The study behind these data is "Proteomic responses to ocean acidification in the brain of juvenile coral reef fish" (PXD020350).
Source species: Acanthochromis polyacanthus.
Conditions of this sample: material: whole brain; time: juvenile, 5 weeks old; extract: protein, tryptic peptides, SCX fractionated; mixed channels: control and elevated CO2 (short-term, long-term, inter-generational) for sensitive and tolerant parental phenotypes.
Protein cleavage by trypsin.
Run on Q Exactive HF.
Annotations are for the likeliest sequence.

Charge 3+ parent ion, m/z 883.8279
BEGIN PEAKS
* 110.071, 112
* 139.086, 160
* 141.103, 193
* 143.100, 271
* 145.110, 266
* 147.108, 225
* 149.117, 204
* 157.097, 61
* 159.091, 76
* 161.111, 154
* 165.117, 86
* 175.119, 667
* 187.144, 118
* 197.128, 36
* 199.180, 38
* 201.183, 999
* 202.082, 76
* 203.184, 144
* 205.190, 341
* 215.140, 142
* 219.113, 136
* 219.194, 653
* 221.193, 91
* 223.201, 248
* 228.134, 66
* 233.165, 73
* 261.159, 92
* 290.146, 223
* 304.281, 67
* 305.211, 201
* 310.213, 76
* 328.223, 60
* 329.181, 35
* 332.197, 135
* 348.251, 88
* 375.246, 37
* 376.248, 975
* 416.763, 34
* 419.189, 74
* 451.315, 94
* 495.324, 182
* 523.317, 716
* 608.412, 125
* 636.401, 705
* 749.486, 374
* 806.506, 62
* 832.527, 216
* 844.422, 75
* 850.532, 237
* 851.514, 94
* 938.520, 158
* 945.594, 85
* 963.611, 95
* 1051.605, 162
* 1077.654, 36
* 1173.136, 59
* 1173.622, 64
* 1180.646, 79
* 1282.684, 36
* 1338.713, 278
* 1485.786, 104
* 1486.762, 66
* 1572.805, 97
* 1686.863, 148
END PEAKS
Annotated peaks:
- y1, 175.119
- y2, 290.146
- y3, 419.189
- y5, 938.520
- y6, 1051.605
- y7, 1180.646
- y9, 1338.713
- y10, 1485.786
- y11, 1572.805
- y12, 1686.863
- b1, 376.248
- b2, 523.317
- b3, 636.401
- b4, 749.486
- b5, 850.532
- b6, 963.611
- b7, 1077.654
- b5-H2O, 832.527
- a1, 348.251
- a2, 495.324
- a3, 608.412
- internal-IT-CO, 187.144
- internal-IT-H2O, 197.128
- internal-NS, 202.082
- internal-IT, 215.140
- internal-IN, 228.134
- internal-FI-CO, 233.165
- internal-FI, 261.159
- internal-IIT-H2O, 310.213
- internal-IIT, 328.223
- internal-TIN, 329.181
- whole tag, 305.211
Proposed sequence: (+304.21)-AFIITINSFGTELSK(+304.21)EDR (99%)
Molecular formula: C105[13C]14H193N29[15N]2O36
Explained intensity: 56%
Backbone bonds with an ion: 15 of 17
Source protein: V-type proton ATPase subunit (A0A3Q1HQQ1)
Measured neutral mass: 2648.462 Da